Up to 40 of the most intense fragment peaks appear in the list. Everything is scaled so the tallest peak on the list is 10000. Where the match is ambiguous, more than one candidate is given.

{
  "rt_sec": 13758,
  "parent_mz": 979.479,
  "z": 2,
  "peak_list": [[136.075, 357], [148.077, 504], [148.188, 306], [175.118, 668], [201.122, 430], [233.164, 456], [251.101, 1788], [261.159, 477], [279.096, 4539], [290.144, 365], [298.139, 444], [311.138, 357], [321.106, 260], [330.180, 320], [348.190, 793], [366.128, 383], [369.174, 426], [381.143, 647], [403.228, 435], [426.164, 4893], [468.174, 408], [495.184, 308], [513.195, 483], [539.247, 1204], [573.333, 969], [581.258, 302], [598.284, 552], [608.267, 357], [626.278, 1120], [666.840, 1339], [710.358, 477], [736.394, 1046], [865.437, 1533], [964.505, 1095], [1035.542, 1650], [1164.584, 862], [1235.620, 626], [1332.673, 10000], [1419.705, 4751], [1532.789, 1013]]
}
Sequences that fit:
1) DYFLSPAEAVQ[+0.9840]YGLIDR (99%)
Mods: deamidation on Q11
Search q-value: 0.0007
Annotation: 136.075 (immonium Y), 175.118 (y1+), 201.122 (internal LS), 233.164 (internal FL-CO), 251.101 (a2+), 261.159 (internal FL), 279.096 (b2+), 290.144 (y2+), 298.139 (internal PAE), 311.138 (internal YF), 330.180 (internal FLS-H2O), 348.190 (internal FLS), 369.174 (internal PAEA), 403.228 (y3+), 426.164 (b3+), 539.247 (b4+), 573.333 (y5+), 598.284 (a5+), 608.267 (b5-H2O+), 626.278 (b5+), 666.840 (y12++), 710.358 (y13++), 736.394 (y6+), 865.437 (y7+), 964.505 (y8+), 1035.542 (y9+), 1164.584 (y10+), 1235.620 (y11+), 1332.673 (y12+), 1419.705 (y13+), 1532.789 (y14+)

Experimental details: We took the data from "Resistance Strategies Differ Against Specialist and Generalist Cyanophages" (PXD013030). Experimental condition: organism: Synechococcus; treatment: cyanophage infection. Proteins were cut into peptides with trypsin. Spectra from Q Exactive, fragmentation method HCD.